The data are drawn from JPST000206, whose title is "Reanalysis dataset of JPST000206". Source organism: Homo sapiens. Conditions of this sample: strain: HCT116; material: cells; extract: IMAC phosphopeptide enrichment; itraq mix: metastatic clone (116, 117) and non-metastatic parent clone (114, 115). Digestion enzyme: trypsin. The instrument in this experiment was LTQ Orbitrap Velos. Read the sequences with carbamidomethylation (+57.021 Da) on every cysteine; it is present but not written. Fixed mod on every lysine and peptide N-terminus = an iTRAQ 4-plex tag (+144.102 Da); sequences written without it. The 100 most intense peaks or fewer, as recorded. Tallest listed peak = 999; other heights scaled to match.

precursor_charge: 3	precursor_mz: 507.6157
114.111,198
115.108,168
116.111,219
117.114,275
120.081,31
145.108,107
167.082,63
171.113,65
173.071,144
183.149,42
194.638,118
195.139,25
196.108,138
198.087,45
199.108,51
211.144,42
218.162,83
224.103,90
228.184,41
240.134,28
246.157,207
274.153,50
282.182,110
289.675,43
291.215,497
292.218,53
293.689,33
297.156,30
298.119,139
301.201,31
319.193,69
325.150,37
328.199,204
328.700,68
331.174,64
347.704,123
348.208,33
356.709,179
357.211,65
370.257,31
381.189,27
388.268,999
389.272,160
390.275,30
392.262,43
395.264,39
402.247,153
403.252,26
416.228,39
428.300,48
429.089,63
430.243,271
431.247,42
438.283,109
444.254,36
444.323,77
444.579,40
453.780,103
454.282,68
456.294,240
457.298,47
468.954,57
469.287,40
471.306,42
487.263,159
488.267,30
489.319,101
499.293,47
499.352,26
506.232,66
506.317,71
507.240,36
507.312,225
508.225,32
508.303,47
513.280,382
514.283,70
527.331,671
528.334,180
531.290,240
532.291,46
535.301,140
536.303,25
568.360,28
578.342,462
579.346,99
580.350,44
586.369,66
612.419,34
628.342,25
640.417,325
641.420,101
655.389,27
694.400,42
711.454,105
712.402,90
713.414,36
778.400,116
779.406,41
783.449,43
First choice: TPLALAGS(ph)PTPK
Conf.: 99%
PTMs: phosphorylation on S8
Calculated mass: 1519.8255 Da
Precursor mass error: -0.1 ppm
Intensity explained: 56%
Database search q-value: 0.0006
Organism: Homo sapiens
Stretches of unproven order: P2-L3, G7-S8
Assigned peaks: 388.268 = y2 | 527.331 = b4 | 291.215 = y1 | 640.417 = b5 | 117.114 = reporter ion | 456.294 = b3 | 116.111 = reporter ion | 246.157 = b1 | 328.199 = y5-H3PO4++ | 114.111 = reporter ion | 528.334 = b4 13C | 356.709 = y6-H3PO4++ | 115.108 = reporter ion | 389.272 = y2 13C | 194.638 = y2++ | 282.182 = internal PLA | 438.283 = b3-H2O | 145.108 = whole tag | 711.454 = b6 | 489.319 = y3 | 641.420 = b5 13C | 218.162 = a1 | 328.700 = y5-H3PO4++ 13C | 586.369 = y4 | 357.211 = y6-H3PO4++ 13C | 171.113 = internal PT-CO | 292.218 = y1 13C | 199.108 = internal PT | 428.300 = a3 | 457.298 = b3 13C | 783.449 = y7-H3PO4 | 471.306 = y3-H2O | 183.149 = internal PL-CO | 211.144 = internal PL | 395.264 = internal PLAL | 612.419 = a5 | 293.689 = y4++ | 370.257 = y2-H2O | 390.275 = y2 13C2 | 568.360 = y4-H2O | 655.389 = y5-H3PO4 | 195.139 = y2++ 13C